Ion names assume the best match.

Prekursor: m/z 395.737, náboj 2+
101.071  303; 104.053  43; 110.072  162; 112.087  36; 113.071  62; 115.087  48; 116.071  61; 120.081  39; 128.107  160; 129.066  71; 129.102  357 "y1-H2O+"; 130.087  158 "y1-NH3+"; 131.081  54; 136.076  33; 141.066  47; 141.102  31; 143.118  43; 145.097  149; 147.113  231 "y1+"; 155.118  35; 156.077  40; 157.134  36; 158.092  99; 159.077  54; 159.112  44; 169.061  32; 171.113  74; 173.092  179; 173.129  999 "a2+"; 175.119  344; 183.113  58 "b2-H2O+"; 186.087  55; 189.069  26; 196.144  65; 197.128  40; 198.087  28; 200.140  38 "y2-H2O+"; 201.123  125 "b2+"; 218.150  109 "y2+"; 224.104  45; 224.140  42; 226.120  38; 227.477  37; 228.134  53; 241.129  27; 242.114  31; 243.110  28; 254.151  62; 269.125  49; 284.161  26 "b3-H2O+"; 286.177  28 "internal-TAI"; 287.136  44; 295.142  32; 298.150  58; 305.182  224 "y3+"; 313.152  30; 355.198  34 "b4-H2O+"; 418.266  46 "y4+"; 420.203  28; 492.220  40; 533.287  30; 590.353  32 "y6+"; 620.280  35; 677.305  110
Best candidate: TVTAISAK (0.99)
Modified residues: none; Share of listed intensity explained: 43%; Bond coverage: 5 of 7; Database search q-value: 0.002; From protein: Fanconi anemia group D2 protein (FANCD2, Q9BXW9); Residues: 854-861; Precursor neutral mass: 789.459 Da; Residues the ladder does not order: T1-V2, T3-A4

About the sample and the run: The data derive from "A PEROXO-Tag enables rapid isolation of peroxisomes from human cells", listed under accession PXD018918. Sample: Homo sapiens. Sample details: strain: HEK293T; material: whole-cell lysate; extract: none (whole-cell digest); pool: Control-PEROXO and HA-PEROXO cells combined, high pH fractionated. Digestion enzyme: trypsin. Acquisition instrument: Q Exactive HF-X.